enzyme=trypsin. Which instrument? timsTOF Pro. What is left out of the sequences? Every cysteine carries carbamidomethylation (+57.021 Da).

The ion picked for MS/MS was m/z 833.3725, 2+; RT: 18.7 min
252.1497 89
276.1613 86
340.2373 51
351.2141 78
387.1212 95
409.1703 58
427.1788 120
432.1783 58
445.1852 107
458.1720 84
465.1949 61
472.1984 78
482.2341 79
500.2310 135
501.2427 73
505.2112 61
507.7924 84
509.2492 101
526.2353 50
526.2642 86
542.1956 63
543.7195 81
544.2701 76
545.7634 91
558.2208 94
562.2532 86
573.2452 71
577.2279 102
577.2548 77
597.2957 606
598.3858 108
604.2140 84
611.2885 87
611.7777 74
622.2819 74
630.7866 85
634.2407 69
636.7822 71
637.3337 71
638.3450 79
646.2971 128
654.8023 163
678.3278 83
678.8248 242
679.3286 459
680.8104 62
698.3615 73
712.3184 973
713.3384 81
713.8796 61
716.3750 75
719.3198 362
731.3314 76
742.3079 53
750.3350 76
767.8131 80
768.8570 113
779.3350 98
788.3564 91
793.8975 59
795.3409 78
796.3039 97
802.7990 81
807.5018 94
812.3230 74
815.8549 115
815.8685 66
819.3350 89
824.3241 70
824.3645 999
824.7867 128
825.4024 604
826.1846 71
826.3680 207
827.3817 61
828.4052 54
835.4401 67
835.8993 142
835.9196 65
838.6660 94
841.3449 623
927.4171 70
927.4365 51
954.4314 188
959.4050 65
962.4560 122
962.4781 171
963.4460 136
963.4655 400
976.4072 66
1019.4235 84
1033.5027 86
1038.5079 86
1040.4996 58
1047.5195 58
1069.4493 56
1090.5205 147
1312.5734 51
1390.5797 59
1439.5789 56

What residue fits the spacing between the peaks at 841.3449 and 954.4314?
Subtraction gives 113.0865, which matches the residue mass of leucine or isoleucine (L/I) (113.0841).

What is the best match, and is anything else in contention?
EVESMGAHLN[Deamidated]AYSTR
Conf.: very strong
Also possible: none

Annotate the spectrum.
mz,ion
276.1613,y2
427.1788,b4-H2O
445.1852,b4
526.2353,b10-H2O^2+
526.2642,y4
545.7634,y10^2+
558.2208,b5-H2O
597.2957,y5
611.2885,y11^2+
646.2971,y12-NH3^2+
654.8023,y12^2+
712.3184,y6
719.3198,y13^2+
768.8570,y14^2+
824.3645,prec-H2O^2+
825.4024,y7
841.3449,b8
954.4314,b9
962.4781,y8
1033.5027,y9
1069.4493,b10
1090.5205,y10
1390.5797,b13